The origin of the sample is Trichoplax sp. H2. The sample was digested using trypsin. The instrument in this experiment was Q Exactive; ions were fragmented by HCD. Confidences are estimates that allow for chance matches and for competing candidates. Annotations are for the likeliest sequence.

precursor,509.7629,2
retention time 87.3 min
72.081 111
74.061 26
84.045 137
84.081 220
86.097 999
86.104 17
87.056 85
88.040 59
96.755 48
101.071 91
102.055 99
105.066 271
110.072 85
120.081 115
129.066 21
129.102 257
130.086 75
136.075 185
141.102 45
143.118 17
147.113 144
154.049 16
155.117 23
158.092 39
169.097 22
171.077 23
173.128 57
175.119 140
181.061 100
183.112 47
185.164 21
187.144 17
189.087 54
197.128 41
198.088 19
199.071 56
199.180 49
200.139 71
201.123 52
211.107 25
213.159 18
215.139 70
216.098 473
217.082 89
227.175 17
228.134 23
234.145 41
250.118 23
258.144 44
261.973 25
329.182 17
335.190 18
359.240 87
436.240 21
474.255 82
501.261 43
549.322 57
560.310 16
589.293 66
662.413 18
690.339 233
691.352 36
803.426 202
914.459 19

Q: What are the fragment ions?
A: 175.12: y1, 359.24: y3, 589.29: y5, 690.34: y6, 803.43: y7, 216.10: b2, 329.18: b3, 158.09: y1-NH3, 914.46: y8-NH3, 198.09: b2-H2O, 199.07: b2-NH3, 187.14: internal IT-CO, 189.09: internal TD-CO, 197.13: internal IT-H2O, 215.14: internal IT, 217.08: internal TD, 74.06: imm T, 84.05: imm Q-NH3, 86.10: imm L/I, 88.04: imm D, 101.07: imm Q

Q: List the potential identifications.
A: SQITDDIAR
Confidence: confident

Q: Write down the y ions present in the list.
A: y1, y3, y5, y6 and y7.